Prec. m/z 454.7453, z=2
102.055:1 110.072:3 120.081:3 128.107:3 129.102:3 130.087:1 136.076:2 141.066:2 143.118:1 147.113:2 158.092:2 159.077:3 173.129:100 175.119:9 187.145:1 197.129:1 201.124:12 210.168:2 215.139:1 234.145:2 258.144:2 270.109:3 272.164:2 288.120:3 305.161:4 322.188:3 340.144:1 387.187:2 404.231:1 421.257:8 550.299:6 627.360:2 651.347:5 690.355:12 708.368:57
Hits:
- SLGTEVFR [very high, 99%]
Modified residues: none; Molecular formula: C40H65N11O13; Calculated mass: 907.4763 Da; Bond coverage: 6 of 7; From protein: Uncharacterized aromatic compound monooxygenase YhjG (yhjG, O07561); Organism: Bacillus subtilis; Stretches of unproven order: S1-L2
Peak labels:
102.055 1 immonium E
110.072 3 n/a
120.081 3 immonium F
128.107 3 n/a
129.102 3 n/a
130.087 1 n/a
136.076 2 n/a
141.066 2 internal-GT-H2O
143.118 1 n/a
147.113 2 n/a
158.092 2 y1-NH3
159.077 3 internal-GT
173.129 100 a2
175.119 9 y1
187.145 1 n/a
197.129 1 n/a
201.124 12 b2
210.168 2 n/a
215.139 1 n/a
234.145 2 n/a
258.144 2 b3
270.109 3 internal-GTE-H2O
272.164 2 n/a
288.120 3 internal-GTE
305.161 4 y2-NH3
322.188 3 y2
340.144 1 n/a
387.187 2 internal-GTEV
404.231 1 y3-NH3
421.257 8 y3
550.299 6 y4
627.360 2 n/a
651.347 5 y5
690.355 12 y6-H2O
708.368 57 y6

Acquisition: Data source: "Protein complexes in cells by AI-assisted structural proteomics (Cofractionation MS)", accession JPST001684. The biological material was derived from Bacillus subtilis subsp. subtilis str. 168. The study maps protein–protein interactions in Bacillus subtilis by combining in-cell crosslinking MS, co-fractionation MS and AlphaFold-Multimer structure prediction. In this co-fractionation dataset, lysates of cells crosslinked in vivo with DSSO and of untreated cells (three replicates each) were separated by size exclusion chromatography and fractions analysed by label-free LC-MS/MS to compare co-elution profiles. Sample conditions: strain: 168. The proteins had been digested by trypsin. Data acquired on Q Exactive.